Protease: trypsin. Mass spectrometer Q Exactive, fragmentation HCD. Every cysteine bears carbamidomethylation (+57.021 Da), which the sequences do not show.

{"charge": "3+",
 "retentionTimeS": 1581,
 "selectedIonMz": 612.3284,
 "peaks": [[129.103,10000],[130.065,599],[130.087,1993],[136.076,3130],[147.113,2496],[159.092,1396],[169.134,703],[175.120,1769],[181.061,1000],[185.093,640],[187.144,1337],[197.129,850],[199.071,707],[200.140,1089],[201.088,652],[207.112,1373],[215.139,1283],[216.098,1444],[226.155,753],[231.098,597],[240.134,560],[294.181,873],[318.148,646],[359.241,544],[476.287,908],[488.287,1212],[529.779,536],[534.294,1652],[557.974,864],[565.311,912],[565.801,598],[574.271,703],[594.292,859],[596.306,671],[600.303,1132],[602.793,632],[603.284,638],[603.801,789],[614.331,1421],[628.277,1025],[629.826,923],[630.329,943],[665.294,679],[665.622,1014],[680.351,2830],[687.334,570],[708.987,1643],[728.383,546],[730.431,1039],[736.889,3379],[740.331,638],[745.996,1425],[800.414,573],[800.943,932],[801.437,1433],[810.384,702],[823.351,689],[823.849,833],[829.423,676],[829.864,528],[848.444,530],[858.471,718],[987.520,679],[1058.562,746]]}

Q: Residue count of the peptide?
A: It has 16 residues.

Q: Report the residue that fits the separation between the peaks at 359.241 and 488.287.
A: Measured gap 129.046 versus residue mass 129.043: a match to glutamate (E).

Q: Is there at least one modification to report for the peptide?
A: The answer is no.

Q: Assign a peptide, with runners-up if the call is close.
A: YAKLTEAAEQNKEAIR (very high)

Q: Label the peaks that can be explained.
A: 175.120 = y1 | 359.241 = y3 | 488.287 = y4 | 730.431 = y6 | 858.471 = y7 | 987.520 = y8 | 1058.562 = y9 | 529.779 = y9^2 | 565.311 = y10^2 | 629.826 = y11^2 | 680.351 = y12^2 | 736.889 = y13^2 | 800.943 = y14^2 | 534.294 = y14^3 | 557.974 = y15^3 | 476.287 = b4 | 848.444 = b8 | 728.383 = y13-NH3^2 | 207.112 = a2 | 136.076 = immonium Y | 630.329 = y11^2+i